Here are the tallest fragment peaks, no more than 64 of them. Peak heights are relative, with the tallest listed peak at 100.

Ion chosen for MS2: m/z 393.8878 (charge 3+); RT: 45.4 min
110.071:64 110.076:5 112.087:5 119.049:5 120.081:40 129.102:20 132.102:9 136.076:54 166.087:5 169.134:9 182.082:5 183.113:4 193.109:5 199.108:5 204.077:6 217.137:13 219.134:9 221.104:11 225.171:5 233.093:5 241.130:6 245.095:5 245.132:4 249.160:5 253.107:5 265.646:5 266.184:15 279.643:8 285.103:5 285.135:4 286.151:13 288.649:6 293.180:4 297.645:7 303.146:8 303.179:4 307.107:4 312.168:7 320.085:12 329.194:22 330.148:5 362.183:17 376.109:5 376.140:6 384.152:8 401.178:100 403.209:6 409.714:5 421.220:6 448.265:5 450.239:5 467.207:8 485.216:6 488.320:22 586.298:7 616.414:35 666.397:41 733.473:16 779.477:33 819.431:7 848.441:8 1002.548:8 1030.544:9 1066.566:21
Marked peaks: 112.087 [immonium R-NH3], 132.102 [y1], 136.076 [immonium Y], 219.134 [y2], 286.151 [b2], 384.152 [b3-NH3], 401.178 [b3], 448.265 [int. YKR], 488.320 [y4], 616.414 [y5], 779.477 [y6], 848.441 [b6], 1030.544 [b8-H2O]
Possible identities:
  REDYKRLSL [almost certain]
Chemical formula: C51H86N16O16
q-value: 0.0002
Species: Homo sapiens
Neutral mass: 1178.642 Da
Order not shown by the fragments: R1-E2

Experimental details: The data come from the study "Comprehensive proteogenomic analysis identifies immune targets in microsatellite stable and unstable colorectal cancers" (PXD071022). Taxon: Homo sapiens. Experimental condition: material: primary tumor tissue (large intestine); clinical group: colorectal adenocarcinoma; extract: HLA class I peptides (W6/32 immunoprecipitation). Enzyme field: none; sample not digested. Instrument = Orbitrap Ascend.